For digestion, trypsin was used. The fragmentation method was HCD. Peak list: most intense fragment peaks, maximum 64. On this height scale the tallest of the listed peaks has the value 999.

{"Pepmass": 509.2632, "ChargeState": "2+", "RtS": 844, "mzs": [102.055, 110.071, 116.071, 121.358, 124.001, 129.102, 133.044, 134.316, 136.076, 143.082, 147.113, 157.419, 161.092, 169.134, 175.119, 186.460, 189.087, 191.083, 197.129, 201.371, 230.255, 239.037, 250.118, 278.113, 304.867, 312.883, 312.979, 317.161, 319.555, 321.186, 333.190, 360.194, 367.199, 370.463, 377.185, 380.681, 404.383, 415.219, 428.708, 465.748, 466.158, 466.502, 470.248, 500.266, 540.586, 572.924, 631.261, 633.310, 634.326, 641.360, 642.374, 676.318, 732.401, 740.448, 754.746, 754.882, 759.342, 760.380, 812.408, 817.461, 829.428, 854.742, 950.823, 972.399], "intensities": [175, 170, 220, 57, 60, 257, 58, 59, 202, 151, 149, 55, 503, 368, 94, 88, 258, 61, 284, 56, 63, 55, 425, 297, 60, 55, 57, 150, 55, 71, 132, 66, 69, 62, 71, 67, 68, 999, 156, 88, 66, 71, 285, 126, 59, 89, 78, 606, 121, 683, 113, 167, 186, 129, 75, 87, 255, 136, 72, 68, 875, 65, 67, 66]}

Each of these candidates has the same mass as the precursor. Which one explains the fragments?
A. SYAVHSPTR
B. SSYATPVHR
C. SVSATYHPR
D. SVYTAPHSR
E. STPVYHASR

E; STPVYHASR.

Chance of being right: 90%
Labelled peaks: 175.119 y1+ | 333.190 y3+ | 470.248 y4+ | 633.310 y5+ | 317.161 y5++ | 829.428 y7+ | 415.219 y7++ | 465.748 y8++ | 189.087 b2+ | 812.408 y7-NH3+ | 367.199 b4-H2O+ | 161.092 a2+ | 169.134 internal-PV-CO | 197.129 internal-PV | 360.194 internal-PVY | 110.071 imm H | 136.076 imm Y